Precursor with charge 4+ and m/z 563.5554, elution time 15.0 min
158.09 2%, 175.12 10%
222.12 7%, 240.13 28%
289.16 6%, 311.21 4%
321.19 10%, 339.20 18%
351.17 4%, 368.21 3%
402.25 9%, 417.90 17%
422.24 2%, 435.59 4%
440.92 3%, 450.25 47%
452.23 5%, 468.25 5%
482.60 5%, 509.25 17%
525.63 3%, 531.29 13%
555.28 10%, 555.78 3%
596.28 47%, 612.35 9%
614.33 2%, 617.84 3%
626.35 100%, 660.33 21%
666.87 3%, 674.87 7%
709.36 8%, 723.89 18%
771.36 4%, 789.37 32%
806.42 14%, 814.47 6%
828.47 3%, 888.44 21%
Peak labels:
175.12: y1 +R
452.23: y4 +GGY
509.25: y5 +G
596.28: y6 +S
709.36: y7 +I
806.42: y8 +P
614.33: b5
626.35: b11 2+
417.90: b11 3+
674.87: b12 2+ +P
450.25: b12 3+
482.60: b13 3+ +P
828.47: b15 2+ +PI
158.09: y1-NH3
617.84: b11-NH3 2+
Candidates, best first: {"KREEAPSLRP[Oxidation]APPPISGGGYR": "20%", "KREEAP[Oxidation]SLRPAPPPISGGGYR": "20%"}
Precursor neutral mass: 2250.192 Da

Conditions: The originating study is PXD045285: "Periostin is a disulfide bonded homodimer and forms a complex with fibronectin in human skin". Derived from Homo sapiens. Sample details: material: skin; fraction: upper gel band. Proteins were subjected to digestion with trypsin. Fragmentation by HCD; spectra measured on Orbitrap Eclipse.